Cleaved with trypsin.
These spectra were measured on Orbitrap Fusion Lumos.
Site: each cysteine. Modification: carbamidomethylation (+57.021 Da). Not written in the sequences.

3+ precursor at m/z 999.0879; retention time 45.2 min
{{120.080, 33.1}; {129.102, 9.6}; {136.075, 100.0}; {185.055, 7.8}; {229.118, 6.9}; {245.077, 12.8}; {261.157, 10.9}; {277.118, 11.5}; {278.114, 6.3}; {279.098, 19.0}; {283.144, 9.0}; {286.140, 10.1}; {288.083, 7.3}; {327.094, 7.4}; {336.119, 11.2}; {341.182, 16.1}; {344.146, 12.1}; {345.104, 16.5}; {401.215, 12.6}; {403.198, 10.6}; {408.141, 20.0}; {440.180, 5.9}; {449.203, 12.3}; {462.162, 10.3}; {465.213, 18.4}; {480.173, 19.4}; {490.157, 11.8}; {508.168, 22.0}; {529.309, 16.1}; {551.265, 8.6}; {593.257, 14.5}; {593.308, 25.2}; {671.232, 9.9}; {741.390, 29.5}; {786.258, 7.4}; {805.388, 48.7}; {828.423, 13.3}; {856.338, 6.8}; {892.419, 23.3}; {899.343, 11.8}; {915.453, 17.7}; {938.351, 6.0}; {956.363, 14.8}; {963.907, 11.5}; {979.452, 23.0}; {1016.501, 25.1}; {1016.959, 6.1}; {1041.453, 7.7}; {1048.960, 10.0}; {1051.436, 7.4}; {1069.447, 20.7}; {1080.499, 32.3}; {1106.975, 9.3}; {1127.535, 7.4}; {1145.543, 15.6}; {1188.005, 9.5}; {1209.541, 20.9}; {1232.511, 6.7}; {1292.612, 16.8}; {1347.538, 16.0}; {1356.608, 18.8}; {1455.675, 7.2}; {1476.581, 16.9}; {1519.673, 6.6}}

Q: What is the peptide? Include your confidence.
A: IN[Deamidated]DGGYYDGLYDEYFETSSPDKGM[Oxidation]NK
ID confidence: very high
Next best: nothing close

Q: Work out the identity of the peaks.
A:
* 120.080 = immonium F
* 129.102 = y1-H2O
* 136.075 = immonium Y
* 229.118 = b2
* 245.077 = int. DE
* 261.157 = y2
* 277.118 = int. FE
* 278.114 = int. GGY
* 279.098 = int. YD
* 286.140 = int. DGL
* 288.083 = int. N[Deamidated]DG
* 336.119 = int. YDG
* 341.182 = int. PDK
* 344.146 = b3
* 345.104 = int. N[Deamidated]DGG
* 401.215 = y4-CH4SO
* 403.198 = y7 2+
* 408.141 = int. YDE
* 440.180 = b5-H2O
* 449.203 = int. YDGL
* 465.213 = y4
* 529.309 = y5-CH4SO
* 593.308 = y5
* 741.390 = y7-CH4SO
* 805.388 = y7
* 828.423 = y8-CH4SO
* 892.419 = y8
* 899.343 = b8
* 915.453 = y9-CH4SO
* 938.351 = b9-H2O
* 956.363 = b9
* 963.907 = y16 2+
* 979.452 = y9
* 1016.501 = y10-CH4SO
* 1016.959 = y18-CH4SO 2+
* 1041.453 = a10
* 1048.960 = y18 2+
* 1051.436 = b10-H2O
* 1069.447 = b10
* 1080.499 = y10
* 1145.543 = y11-CH4SO
* 1188.005 = y20 2+
* 1209.541 = y11
* 1232.511 = b11
* 1292.612 = y12-CH4SO
* 1347.538 = b12
* 1356.608 = y12
* 1455.675 = y13-CH4SO
* 1476.581 = b13
* 1519.673 = y13

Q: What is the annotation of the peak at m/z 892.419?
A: Identity of m/z 892.419: y8 - the last 8 residues (SPDKGMNK), charge 1+.

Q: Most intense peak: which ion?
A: The signal at m/z 136.075 is annotated immonium Y: the immonium ion of tyrosine.